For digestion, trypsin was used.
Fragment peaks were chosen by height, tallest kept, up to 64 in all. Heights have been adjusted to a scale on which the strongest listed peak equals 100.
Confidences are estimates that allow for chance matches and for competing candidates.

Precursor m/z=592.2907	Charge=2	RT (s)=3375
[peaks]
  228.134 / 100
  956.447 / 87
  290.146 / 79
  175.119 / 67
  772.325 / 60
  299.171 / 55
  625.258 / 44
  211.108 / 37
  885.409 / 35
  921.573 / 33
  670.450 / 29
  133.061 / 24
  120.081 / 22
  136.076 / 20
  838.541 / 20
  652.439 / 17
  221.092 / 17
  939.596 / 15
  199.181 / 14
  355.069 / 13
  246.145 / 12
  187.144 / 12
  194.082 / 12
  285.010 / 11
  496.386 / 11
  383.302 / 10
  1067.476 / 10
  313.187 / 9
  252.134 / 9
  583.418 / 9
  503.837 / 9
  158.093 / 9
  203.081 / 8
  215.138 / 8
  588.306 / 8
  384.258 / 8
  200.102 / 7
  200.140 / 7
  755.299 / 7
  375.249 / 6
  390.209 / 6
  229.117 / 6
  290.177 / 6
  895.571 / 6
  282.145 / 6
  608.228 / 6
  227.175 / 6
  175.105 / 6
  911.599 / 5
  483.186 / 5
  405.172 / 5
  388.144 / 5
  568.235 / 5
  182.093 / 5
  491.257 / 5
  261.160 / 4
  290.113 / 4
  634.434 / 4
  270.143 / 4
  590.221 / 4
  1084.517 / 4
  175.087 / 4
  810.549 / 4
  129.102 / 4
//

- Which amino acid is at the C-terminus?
  Arginine [R].

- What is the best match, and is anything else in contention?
  VQALFGYDDR (confidence 0.99)

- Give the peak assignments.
  120.081: imm(F); 136.076: imm(Y); 158.093: y1-NH3; 175.119: y1; 200.102: internal-QA; 200.140: a2; 211.108: b2-NH3; 221.092: internal-GY; 228.134: b2; 261.160: internal-LF; 282.145: b3-NH3; 290.146: y2; 299.171: b3; 313.187: internal-QAL; 388.144: y3-NH3; 405.172: y3; 483.186: internal-FGYD; 568.235: y4; 608.228: y5-NH3; 625.258: y5; 755.299: y6-NH3; 772.325: y6; 885.409: y7; 956.447: y8; 1067.476: y9-NH3

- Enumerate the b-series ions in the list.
  b2 and b3.

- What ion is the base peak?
  m/z 228.134 is due to b2, that is, the first 2 residues (VQ), charge 1+.

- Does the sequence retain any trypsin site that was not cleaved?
  None present.

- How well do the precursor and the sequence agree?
  Error -0.1 ppm vs. calculated m/z 592.2907.